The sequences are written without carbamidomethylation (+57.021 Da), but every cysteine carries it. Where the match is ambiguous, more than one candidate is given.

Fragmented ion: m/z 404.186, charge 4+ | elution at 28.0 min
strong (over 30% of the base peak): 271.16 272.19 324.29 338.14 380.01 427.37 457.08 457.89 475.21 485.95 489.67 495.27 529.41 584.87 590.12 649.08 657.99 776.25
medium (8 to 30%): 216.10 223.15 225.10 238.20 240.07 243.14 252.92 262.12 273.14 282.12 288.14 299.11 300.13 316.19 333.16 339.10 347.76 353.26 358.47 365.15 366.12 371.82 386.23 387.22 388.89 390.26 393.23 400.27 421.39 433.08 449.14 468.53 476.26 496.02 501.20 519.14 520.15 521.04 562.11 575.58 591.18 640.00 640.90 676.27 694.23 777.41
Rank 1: LWEQSGHWDHYR
Conf.: 0.99
Next best: none
Calculated monoisotopic mass: 1612.7171 Da | Matched intensity: 36% | Bonds covered: 7 of 11 | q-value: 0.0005 | Protein's organism: Bacillus subtilis
What each peak is:
282.12,b(2)-H2O
300.13,b(2)
324.29,y(7) 3+
338.14,y(2)
457.08,y(6) 2+ or y(3)-H2O
475.21,y(3)
476.26,y(3) isotope
485.95,y(7) 2+
529.41,y(8) 2+
590.12,y(4)
591.18,y(4) isotope
657.99,y(10) 2+
776.25,y(5)
777.41,y(5) isotope

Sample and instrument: Organism of origin: Bacillus subtilis subsp. subtilis NCIB 3610 = ATCC 6051 = DSM 10. Sample conditions: strain: NCIB 3610; material: pellicle biofilm cells; time: 32 h. For digestion, trypsin was used. How were the ions fragmented? By HCD. Fragment tolerance: 0.5 m/z.